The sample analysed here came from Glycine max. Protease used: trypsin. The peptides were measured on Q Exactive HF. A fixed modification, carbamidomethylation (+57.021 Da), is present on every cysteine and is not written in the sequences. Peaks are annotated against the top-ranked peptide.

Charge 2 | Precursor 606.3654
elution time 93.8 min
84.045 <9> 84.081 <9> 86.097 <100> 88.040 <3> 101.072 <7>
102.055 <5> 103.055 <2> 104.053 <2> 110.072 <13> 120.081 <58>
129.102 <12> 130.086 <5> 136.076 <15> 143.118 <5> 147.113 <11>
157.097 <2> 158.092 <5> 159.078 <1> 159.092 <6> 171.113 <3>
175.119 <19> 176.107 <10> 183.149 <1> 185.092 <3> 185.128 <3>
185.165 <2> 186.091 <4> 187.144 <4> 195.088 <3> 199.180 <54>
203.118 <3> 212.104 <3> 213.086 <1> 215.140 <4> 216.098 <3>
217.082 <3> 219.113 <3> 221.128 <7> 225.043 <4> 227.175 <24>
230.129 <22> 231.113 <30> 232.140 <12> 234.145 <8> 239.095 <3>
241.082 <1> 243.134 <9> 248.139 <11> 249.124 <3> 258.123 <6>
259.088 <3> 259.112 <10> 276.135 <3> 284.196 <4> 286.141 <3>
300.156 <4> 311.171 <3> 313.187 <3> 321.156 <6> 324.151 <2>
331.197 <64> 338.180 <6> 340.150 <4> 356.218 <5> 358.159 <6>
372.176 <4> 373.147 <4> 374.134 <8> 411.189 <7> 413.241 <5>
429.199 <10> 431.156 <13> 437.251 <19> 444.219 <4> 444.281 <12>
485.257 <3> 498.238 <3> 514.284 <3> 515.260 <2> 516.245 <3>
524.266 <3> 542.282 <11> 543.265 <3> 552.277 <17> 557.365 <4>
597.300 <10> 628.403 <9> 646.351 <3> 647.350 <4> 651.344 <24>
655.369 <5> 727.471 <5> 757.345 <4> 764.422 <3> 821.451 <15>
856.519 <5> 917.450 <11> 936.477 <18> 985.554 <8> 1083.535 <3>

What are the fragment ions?
147.113  y(1) +K
234.145  y(2) +S
331.197  y(3) +P
444.281  y(4) +I
557.365  y(5) +I
628.403  y(6) +A
727.471  y(7) +V
856.519  y(8) +E
985.554  y(9) +E
227.175  b(2) +LL
356.218  b(3) +E
485.257  b(4) +E
655.369  b(6) +VA
129.102  y(1)-H2O
130.086  y(1)-NH3
313.187  y(3)-H2O
199.180  a(2)
284.196  internal-VAI
300.156  internal-EVA
340.150  internal-EEV-H2O
358.159  internal-EEV
372.176  internal-LEE
413.241  internal-EVAI
429.199  internal-EEVA
84.045  E-H2O immonium
84.081  K-NH3 immonium
86.097  L/I immonium
102.055  E immonium

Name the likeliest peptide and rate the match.
#1 LLEEVAIIPSK (99%)

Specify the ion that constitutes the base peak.
The ion L/I immonium gives the peak at m/z 86.097; it corresponds to the immonium ion of leucine or isoleucine.

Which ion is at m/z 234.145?
It is y(2) at m/z 234.145: the last 2 residues (SK), charge 1+.

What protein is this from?
Pectinesterase inhibitor domain-containing protein (GLYMA_14G020500, K7M4G7), residues 149 to 159 (shared; other genes: 3).